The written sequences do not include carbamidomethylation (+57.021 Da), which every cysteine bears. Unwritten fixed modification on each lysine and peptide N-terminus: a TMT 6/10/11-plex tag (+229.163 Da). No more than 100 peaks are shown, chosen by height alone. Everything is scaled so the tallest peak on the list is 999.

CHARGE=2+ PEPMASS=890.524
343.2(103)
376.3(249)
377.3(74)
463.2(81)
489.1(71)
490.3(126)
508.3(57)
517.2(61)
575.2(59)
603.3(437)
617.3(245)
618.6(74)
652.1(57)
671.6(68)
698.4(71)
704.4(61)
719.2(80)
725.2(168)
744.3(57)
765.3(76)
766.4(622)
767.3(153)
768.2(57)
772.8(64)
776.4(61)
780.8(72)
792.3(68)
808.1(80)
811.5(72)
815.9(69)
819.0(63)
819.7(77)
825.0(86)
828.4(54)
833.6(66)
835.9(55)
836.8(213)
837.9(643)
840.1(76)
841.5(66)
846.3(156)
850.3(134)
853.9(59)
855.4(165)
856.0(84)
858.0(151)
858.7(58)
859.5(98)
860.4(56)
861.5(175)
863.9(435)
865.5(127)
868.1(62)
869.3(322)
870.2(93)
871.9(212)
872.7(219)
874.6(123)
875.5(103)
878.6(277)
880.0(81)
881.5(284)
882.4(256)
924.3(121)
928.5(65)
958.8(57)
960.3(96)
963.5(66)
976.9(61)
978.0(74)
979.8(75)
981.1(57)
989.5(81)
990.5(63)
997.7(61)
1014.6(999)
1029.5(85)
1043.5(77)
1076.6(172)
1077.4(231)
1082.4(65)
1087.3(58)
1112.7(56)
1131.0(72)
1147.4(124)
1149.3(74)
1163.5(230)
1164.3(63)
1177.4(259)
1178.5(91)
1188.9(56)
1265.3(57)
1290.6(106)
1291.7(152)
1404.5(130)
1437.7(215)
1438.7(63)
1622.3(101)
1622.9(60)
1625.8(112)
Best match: IFLYPNADQLK
Confidence: almost certain
Formula: C79[13C]8H136N16[15N]2O21 | Monoisotopic mass: 1779.0337 Da | Matched intensity: 36% | Backbone bonds with an ion: 7 of 10 | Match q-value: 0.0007 | Protein match: Mitochondrial intermediate peptidase (Mipep, A6H611) | Order not shown by the fragments: P5-D8
Annotation: 376.3: y1, 489.1: y2, 617.3: y3, 1014.6: y7, 1177.4: y8, 1290.6: y9, 1437.7: y10, 343.2: b1, 490.3: b2, 603.3: b3, 766.4: b4, 1163.5: b8, 1291.7: b9, 1404.5: b10, 575.2: a3, 881.5: p-18(2+), 377.3: y1+i, 767.3: b4+i, 1164.3: b8+i, 1178.5: y8+i, 1438.7: y10+i

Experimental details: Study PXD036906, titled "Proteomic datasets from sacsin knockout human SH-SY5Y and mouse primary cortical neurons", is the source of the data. The sample was prepared from Mus musculus. Protease used: trypsin. Ion dissociation was performed by CID. Fragment masses are of low resolution, good to about 0.5 m/z.